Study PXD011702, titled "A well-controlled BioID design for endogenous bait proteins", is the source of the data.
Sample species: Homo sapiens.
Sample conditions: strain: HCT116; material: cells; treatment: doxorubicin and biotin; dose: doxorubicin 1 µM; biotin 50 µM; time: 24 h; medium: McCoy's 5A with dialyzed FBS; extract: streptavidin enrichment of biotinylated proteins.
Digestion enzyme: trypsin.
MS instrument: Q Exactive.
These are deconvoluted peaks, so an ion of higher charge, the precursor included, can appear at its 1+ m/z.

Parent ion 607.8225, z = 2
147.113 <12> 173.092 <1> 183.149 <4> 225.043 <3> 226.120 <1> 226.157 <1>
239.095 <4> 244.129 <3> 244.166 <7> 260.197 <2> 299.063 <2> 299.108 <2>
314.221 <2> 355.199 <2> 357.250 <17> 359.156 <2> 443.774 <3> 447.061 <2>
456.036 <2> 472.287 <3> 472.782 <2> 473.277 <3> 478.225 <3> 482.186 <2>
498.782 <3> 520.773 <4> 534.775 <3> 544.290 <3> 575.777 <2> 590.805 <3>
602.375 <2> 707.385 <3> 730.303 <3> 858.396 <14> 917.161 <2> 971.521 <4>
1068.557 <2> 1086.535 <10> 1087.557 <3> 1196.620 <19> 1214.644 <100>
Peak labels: 147.11 -> y1 +K, 260.20 -> y2 +I, 357.25 -> y3 +P, 971.52 -> y9, 1086.54 -> y10 +D, 244.13 -> b2 +KD, 359.16 -> b3 +D, 730.30 -> b7, 858.40 -> b8 +K, 478.23 -> b9 2+ +P, 534.78 -> b10 2+ +I, 226.12 -> b2-H2O, 1214.64 -> p
Plausible peptides:
1) KDDGENAKPIK, 0.99
Formula: C51H87N15O19
Calculated monoisotopic mass: 1213.6303 Da
Explained intensity: 66%
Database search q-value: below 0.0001
Species: Homo sapiens
Measured neutral mass: 1213.630 Da